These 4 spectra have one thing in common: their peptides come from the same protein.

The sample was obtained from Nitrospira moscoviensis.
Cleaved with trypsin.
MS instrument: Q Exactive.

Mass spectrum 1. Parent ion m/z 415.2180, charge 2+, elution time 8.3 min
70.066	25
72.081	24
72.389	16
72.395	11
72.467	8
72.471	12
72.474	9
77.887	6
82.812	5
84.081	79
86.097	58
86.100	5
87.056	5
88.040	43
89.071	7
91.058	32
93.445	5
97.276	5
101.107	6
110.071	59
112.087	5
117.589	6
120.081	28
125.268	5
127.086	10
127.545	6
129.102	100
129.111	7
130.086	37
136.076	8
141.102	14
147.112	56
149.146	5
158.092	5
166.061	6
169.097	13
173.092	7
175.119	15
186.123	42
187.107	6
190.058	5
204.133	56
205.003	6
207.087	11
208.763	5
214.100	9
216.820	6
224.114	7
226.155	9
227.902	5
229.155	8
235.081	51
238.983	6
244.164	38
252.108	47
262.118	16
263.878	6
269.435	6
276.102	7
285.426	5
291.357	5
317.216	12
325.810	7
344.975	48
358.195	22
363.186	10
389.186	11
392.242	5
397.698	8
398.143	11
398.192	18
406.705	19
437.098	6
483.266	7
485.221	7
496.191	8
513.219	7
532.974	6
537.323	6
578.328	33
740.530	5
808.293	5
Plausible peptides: {"NHGGFLGK": "confident"}
Identified fragments:
- K-NH3 immonium, 84.081
- L/I immonium, 86.097
- a1, 87.056
- K immonium, 101.107
- H immonium, 110.071
- F immonium, 120.081
- y1-H2O, 129.102
- y1-NH3, 130.086
- y1, 147.112
- y2-H2O, 186.123
- y2-NH3, 187.107
- y2, 204.133
- a2, 224.114
- b2-NH3, 235.081
- b2, 252.108
- int GGF, 262.118
- y3, 317.216
- y7++, 358.195
- precursor-NH3++, 406.705
- a5, 485.221
- b5-NH3, 496.191
- b5, 513.219
- y6, 578.328

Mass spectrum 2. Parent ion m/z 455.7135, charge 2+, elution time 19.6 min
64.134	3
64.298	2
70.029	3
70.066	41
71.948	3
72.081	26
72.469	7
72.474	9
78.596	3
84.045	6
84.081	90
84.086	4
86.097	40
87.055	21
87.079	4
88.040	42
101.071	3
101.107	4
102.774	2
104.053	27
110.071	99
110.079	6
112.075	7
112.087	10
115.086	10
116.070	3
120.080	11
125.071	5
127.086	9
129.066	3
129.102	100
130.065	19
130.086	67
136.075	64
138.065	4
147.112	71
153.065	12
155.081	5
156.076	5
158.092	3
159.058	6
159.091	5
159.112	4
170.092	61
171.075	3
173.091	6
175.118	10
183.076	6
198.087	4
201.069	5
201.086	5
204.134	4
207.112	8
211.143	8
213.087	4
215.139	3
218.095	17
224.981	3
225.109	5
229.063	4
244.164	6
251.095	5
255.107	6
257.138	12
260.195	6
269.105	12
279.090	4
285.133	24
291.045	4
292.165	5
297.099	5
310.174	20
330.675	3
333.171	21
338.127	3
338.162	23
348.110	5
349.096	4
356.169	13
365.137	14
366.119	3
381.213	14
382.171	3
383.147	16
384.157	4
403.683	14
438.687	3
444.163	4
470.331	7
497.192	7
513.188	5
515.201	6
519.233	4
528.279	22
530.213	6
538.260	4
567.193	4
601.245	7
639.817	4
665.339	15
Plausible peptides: {"NMHFAYK": "confident"}
Identified fragments:
- K-NH3 immonium, 84.081
- a1, 87.055
- K immonium, 101.107
- M immonium, 104.053
- H immonium, 110.071
- F immonium, 120.080
- y1-H2O, 129.102
- y1-NH3, 130.086
- Y immonium, 136.075
- y1, 147.112
- a2, 218.095
- b2-NH3, 229.063
- y2-H2O, 292.165
- y2, 310.174
- y5++, 333.171
- int HFA, 356.169
- b3-H2O, 365.137
- b3-NH3, 366.119
- y3, 381.213
- int FAY, 382.171
- b3, 383.147
- b4-NH3, 513.188
- int HFAY, 519.233
- y4, 528.279
- b4, 530.213
- b5, 601.245
- y5, 665.339

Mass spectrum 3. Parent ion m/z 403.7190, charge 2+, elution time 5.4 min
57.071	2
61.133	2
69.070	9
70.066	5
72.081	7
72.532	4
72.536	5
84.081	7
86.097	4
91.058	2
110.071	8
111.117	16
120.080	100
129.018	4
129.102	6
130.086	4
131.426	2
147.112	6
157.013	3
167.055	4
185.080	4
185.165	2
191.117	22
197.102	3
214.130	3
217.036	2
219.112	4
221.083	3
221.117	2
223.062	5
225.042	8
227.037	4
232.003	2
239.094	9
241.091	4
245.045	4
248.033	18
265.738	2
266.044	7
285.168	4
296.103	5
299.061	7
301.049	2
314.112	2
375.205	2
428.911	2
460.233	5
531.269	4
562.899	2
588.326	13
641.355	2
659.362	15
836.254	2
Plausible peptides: {"FAGRPMK": "confident"}
Identified fragments:
- P immonium, 70.066
- K-NH3 immonium, 84.081
- F immonium, 120.080
- y1-H2O, 129.102
- y1-NH3, 130.086
- y1, 147.112
- a2, 191.117
- int GR, 214.130
- b2, 219.112
- int AGR, 285.168
- y3, 375.205
- y5, 588.326
- y6, 659.362

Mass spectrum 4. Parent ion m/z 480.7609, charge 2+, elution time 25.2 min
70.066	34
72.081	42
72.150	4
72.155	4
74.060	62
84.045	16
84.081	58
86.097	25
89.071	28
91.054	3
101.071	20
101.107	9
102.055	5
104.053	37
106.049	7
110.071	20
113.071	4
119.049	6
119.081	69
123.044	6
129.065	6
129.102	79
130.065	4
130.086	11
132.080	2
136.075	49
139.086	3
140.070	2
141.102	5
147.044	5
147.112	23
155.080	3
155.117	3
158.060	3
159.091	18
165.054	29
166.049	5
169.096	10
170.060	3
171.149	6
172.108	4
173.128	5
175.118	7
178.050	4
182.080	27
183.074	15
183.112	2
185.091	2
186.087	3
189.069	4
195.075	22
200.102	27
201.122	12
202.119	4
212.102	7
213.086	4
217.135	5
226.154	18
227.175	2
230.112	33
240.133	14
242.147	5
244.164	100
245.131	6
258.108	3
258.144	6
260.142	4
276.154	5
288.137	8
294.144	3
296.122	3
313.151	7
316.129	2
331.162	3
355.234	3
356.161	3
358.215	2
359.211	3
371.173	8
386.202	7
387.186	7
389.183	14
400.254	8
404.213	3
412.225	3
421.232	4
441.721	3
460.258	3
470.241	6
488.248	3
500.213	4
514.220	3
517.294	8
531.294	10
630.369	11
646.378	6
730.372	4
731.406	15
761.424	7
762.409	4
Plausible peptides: {"TQTVMGVPK": "confident"}
Identified fragments:
- P immonium, 70.066
- V immonium, 72.081
- a1, 74.060
- Q-NH3 immonium, 84.045
- K-NH3 immonium, 84.081
- Q immonium, 101.071
- K immonium, 101.107
- M immonium, 104.053
- y1-H2O, 129.102
- y1-NH3, 130.086
- y1, 147.112
- a2, 202.119
- b2-H2O, 212.102
- b2-NH3, 213.086
- y2-H2O, 226.154
- b2, 230.112
- y2, 244.164
- int VMG, 288.137
- b3-H2O, 313.151
- b3, 331.162
- int TVMG, 389.183
- y4, 400.254
- y8-H2O++, 421.232
- y5, 531.294
- y6, 630.369
- y7, 731.406

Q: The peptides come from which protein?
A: Putative NiFe hydrogenase small subunit (hupS, A0A088NA13).

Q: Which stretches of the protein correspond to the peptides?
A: FAGRPMK (88-94), NHGGFLGK (138-145), NMHFAYK (206-212), TQTVMGVPK (279-287).

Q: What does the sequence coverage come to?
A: The coverage comes to 31 of 320 residues, or 10%.